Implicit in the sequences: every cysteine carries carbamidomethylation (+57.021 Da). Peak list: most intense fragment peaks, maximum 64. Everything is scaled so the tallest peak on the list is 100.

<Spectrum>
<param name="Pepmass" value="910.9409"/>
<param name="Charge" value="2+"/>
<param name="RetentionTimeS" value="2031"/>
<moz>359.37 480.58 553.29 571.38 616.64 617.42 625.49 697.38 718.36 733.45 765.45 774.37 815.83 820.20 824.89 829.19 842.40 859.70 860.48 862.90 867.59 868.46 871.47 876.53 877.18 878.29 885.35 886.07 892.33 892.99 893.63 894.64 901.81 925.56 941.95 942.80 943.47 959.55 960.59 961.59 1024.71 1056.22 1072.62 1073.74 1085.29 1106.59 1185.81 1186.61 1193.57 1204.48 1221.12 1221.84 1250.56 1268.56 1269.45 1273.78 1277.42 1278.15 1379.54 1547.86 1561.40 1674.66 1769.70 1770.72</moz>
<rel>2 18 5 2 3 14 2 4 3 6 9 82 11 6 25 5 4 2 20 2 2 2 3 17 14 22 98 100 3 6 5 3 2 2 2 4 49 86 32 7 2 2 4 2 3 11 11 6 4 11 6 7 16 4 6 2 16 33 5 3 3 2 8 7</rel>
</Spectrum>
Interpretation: TATPAEGSYPQTPMQ(deam)LK (prob. 0.95)
Precursor error: +0.6 ppm
Share of listed intensity explained: 35%
Bonds covered: 10 of 16
Measured neutral mass: 1819.867 Da
Peak annotations:
m/z 553.29: b6-H2O+
m/z 571.38: b6+
m/z 617.42: y5+
m/z 697.38: b8-H2O+
m/z 718.36: y6+
m/z 765.45: y14-H2O++
m/z 774.37: y14++
m/z 815.83: y15-H2O++
m/z 824.89: y15++
m/z 860.48: y16++ or b9-H2O+
m/z 878.29: b9+
m/z 925.56: y8-H2O+
m/z 943.47: y8+
m/z 1106.59: y9+
m/z 1193.57: y10+
m/z 1204.48: b12+
m/z 1250.56: y11+
m/z 1379.54: y12+
m/z 1547.86: y14+
m/z 1674.66: b16+

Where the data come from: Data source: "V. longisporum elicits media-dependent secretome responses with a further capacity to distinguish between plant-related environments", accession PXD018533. This sample is of Verticillium longisporum origin. Sample details: strain: Vl43; material: culture supernatant (exoproteome); medium: simulated xylem medium; time: 4 days in test medium after 4 days pre-culture. The digestion used trypsin. These are CID spectra acquired on LTQ Orbitrap Velos. Fragment tolerance: 0.5 m/z.